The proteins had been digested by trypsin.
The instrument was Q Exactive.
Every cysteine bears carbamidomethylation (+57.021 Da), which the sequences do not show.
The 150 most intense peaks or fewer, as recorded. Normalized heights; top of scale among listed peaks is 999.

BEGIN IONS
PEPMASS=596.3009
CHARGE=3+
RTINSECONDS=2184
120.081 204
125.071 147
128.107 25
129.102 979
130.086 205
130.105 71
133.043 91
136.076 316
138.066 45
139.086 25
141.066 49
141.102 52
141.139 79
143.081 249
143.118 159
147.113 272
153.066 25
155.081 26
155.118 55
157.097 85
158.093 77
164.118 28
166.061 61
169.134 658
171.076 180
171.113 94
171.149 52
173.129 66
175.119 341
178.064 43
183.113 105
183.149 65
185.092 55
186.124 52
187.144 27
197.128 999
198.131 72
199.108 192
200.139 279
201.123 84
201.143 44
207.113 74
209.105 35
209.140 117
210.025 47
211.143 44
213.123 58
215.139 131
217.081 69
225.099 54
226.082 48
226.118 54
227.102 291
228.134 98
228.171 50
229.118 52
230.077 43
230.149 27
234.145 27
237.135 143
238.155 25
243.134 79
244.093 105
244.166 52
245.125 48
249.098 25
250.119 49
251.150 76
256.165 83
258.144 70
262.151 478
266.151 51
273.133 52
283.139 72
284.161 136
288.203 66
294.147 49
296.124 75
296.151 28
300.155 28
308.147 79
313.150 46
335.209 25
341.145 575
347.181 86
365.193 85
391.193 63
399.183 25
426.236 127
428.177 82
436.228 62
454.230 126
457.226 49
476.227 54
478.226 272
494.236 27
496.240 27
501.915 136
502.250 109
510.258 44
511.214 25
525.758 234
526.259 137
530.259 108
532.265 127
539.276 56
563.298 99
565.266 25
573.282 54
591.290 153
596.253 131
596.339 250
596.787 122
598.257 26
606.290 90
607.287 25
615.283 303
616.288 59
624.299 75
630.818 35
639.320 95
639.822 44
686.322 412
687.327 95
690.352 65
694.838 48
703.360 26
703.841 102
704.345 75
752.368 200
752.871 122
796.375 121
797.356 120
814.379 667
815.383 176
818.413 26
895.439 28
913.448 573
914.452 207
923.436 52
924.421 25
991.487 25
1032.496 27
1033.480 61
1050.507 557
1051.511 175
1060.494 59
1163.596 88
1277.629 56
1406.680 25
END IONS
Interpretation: (+26)-LGSPENIHVQAHSESR
Posterior probability: 0.85
Also possible: none
Intensity explained: 63%
Precursor neutral mass: 1785.881 Da
Interpreted peaks:
ion	m/z
b2	197.128
y7	814.379
a2	169.134
int PEN	341.145
y8	913.448
y9	1050.507
y2	262.151
y6	686.322
y1	175.119
y5	615.283
int PE	227.102
int NI-CO	200.139
y4	478.226
y9^2+	525.758
y8 13C	914.452
y13^2+	752.368
int PE-CO	199.108
y7 13C	815.383
y9 13C	1051.511
int PENIH	591.290
int HV	237.135
y9^2+ 13C	526.259
y13^3+	501.915
b3	284.161
int PENI	454.230
y13^2+ 13C	752.871
y7-H2O	796.375
y7-NH3	797.356
int HV-CO	209.140
y13^3+ 13C	502.250
int EN	244.093
y12^2+	703.841
int NI	228.134
y6 13C	687.327
y11^2+	639.320
b6-H2O	606.290
y10	1163.596
int SP-CO	157.097
int NIH	365.193
a3	256.165
int SPEN	428.177
y5^2+	308.147
y1-NH3	158.093
int IH	251.150
y12^2+ 13C	704.345
b6	624.299
b2 13C	198.131
int SE	217.081
int PENIHV	690.352
y3	391.193
int HVQA	436.228
y9-NH3	1033.480
y5 13C	616.288
y11	1277.629
int SP	185.092
int HS	225.099
b3-H2O	266.151
y8^2+	457.226
y2-NH3	245.125
y12-H2O^2+	694.838
int EN-H2O	226.082
int NI-CO 13C	201.143
b5	510.258
y11^2+ 13C	639.822
int AH	209.105
y8-H2O	895.439
y9-H2O	1032.496
int ENIH	494.236
y5-NH3	598.257
y12	1406.680
y7-NH3^2+	399.183